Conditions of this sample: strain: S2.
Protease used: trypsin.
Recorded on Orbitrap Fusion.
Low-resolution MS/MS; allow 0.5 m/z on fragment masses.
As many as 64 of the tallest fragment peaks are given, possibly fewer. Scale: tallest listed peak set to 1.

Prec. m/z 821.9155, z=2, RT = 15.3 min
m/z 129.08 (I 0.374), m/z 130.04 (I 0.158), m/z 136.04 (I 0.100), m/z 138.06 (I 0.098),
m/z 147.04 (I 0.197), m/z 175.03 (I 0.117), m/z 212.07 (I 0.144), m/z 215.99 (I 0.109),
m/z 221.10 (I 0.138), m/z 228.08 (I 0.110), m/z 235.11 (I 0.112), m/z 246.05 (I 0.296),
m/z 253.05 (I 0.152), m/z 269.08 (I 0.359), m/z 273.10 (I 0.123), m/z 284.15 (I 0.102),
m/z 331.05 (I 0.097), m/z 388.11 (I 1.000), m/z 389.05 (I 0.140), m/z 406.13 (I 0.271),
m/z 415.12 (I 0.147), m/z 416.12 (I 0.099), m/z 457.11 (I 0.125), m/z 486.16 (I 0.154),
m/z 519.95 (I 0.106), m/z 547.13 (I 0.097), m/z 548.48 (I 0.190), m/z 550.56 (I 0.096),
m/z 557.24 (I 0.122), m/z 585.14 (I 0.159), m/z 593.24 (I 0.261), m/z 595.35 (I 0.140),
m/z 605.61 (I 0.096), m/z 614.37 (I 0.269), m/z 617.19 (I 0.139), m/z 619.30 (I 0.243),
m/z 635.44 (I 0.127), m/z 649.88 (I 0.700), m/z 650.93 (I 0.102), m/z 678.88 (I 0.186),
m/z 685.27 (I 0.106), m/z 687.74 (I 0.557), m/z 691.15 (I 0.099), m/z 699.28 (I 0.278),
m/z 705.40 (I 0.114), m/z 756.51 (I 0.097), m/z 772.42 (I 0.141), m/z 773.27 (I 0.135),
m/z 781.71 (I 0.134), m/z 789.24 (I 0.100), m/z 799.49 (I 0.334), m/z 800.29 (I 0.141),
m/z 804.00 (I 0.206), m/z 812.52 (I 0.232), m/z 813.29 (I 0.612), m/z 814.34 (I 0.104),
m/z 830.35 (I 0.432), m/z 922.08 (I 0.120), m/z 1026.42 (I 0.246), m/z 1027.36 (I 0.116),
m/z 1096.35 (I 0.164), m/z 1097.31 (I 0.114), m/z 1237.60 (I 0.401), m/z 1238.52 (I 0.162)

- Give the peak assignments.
  m/z 129.08: y1-H2O
m/z 147.04: y1
m/z 228.08: y2-H2O
m/z 246.05: y2
m/z 269.08: b2
m/z 388.11: b3-H2O
m/z 389.05: b3-H2O iso1
m/z 406.13: b3
m/z 547.13: y5
m/z 614.37: b11²⁺
m/z 617.19: b5
m/z 619.30: y12²⁺
m/z 649.88: b12²⁺
m/z 687.74: y13²⁺
m/z 830.35: y8
m/z 1026.42: y10
m/z 1027.36: y10 iso1
m/z 1096.35: b10
m/z 1097.31: b10 iso1
m/z 1237.60: y12
m/z 1238.52: y12 iso1

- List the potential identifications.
  HMHPNPVPGEMAVVK
Match probability: 99%

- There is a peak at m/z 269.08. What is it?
  Ion b2 is the peak at m/z 269.08: the first 2 residues (HM), charge 1+.

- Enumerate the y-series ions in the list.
  y1, y2, y5, y8, y10, y12 and y13.

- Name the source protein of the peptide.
  RNA helicase (fs(1)Yb, A0A075BHV8, Drosophila melanogaster), residues 881 to 895 (shared; other genes: 1).